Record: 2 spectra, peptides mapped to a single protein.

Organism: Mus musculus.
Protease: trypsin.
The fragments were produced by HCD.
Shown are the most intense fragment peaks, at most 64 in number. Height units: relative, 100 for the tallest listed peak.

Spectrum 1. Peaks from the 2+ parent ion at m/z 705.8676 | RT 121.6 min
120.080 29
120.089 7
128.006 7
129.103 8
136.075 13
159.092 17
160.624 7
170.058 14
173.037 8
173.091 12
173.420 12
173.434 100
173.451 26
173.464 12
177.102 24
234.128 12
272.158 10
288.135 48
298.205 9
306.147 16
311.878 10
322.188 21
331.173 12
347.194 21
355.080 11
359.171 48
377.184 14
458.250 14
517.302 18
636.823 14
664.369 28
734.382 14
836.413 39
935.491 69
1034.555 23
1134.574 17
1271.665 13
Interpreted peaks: 347.194 y3 +AEK, 517.302 y5 +GL, 664.369 y6 +F, 836.413 y8 +GD, 935.491 y9 +V, 1034.555 y10 +V, 306.147 b3 +GFT, 377.184 b4 +A, 129.103 y1-H2O, 288.135 b3-H2O, 359.171 b4-H2O, 177.102 a2, 173.091 internal-TA, 120.080 imm(F)
Peptide candidates: {"GFTAVVGDFGLAEK": "99%"}

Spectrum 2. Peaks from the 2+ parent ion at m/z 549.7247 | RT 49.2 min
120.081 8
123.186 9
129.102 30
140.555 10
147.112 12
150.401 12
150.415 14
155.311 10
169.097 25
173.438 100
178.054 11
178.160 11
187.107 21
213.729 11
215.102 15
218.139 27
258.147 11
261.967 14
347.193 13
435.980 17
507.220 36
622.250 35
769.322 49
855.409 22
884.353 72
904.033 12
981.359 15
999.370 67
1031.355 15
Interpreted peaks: 147.112 y1 +K, 347.193 y3 +AE, 507.220 y4 +C(+57.02), 622.250 y5 +D, 769.322 y6 +F, 884.353 y7 +D, 999.370 y8 +D, 215.102 b2 +VD, 129.102 y1-H2O, 258.147 y2-H2O, 981.359 y8-H2O, 187.107 a2, 120.081 imm(F)
Peptide candidates: {"VDDFDC(+57.02)AEK": "99%"}

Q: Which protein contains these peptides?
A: Dual specificity testis-specific protein kinase 1 (Tesk1, O70146).

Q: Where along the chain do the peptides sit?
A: VDDFDCAEK (49-57), GFTAVVGDFGLAEK (184-197).

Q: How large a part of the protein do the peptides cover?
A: Coverage by residue: 23 of 627 (4%).